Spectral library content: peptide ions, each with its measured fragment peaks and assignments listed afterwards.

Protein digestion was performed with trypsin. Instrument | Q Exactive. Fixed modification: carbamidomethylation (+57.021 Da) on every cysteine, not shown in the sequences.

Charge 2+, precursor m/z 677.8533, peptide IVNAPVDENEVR
106.063 1
113.071 1
129.102 2
132.008 1
136.076 5
141.065 2
157.716 1
158.093 16 y1-17
169.098 2 int. AP
169.134 12
175.119 14 y1
185.165 49 a2
186.087 4 int. NA
197.091 2
213.160 27 b2
214.119 9 int. VN
238.117 2
257.161 2 y2-17
274.188 14 y2
285.155 3 int. VNA
299.171 3
312.156 3 int. PVD
327.202 28 b3
479.235 10 y8^2
517.271 4 y4
543.212 2
549.574 2
646.316 31 y5
684.284 2 int. PVDENE
761.341 27 y6
788.295 2
860.408 9 y7
957.291 2
957.466 100 y8
1028.482 14
1125.504 9 y10-17
1142.552 33 y10
ID confidence: 0.99

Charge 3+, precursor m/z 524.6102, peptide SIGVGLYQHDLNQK
101.069 4 immonium Q
104.053 10
110.071 6 immonium H
128.107 9
130.086 4 y1-17
136.075 26 immonium Y
143.117 9 int. IG-28
147.113 5 y1
157.097 8 int. GV
171.112 3 int. IG
173.128 100 a2
175.118 5
181.096 3
201.123 12 b2
214.118 13 int. GVG
222.094 8
253.092 5 int. HD
257.160 3 y2-18
257.196 28
258.144 14 b3
267.115 14
292.128 3 int. YQ
299.207 5
338.181 7
364.123 3
389.214 4 y3
480.221 3 int. HDLN
502.294 4 y4
544.214 3 int. YQHD
608.292 4
617.325 5 y5
637.327 15
714.316 3
752.354 13
754.379 13 y6
865.418 5 y7-17
882.433 3 y7
915.421 6
1045.497 12 y8
1371.695 3 y12
ID confidence: 0.99

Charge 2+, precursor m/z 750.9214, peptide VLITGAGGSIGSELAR
101.071 10
104.053 22
120.081 21
129.102 16
136.076 41
159.076 15 int. TG
175.119 26 y1
185.091 8
185.164 67 a2
187.143 6 int. IT-28
201.122 10 int. SI
212.102 20
213.086 8
213.159 88 b2
215.138 16 int. IT
229.117 6
233.164 18
254.150 10
258.144 10 int. GSI
260.106 8
261.159 21
263.139 40
329.181 6
341.145 8
359.240 9 y3
459.217 21
489.210 8
632.335 33 y6
708.403 11
832.443 8 y8
889.473 27 y9
942.406 7
946.490 83 y10
1017.521 22 y11
1074.550 100 y12
1131.585 6
1175.602 100 y13
1177.598 7
1241.596 7
1288.678 28 y14
ID confidence: 0.99

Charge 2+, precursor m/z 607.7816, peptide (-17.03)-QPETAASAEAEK
84.045 8 a1
84.081 8 immonium K-17
102.056 14 immonium E
129.103 14 y1-18
130.086 9 y1-17
136.076 11
143.118 10
147.113 19 y1
169.134 44
171.113 6
181.097 13 a2
185.092 10
195.077 7
197.129 25
198.898 9
209.092 27 b2
213.087 14
258.145 6 y2-18
276.155 6 y2
288.119 6 int. SAE
311.171 20
338.135 15 b3
347.193 19 y3
381.215 8
403.161 9
421.172 45 b4-18
438.235 7
439.183 10 b4
476.235 7 y4
492.210 21 b5-18
509.272 14
547.273 14 y5
634.305 37 y6
705.342 67 y7
734.385 100
776.379 31 y8
848.427 73
877.425 8 y9
947.496 22
1044.548 14
ID confidence: 0.99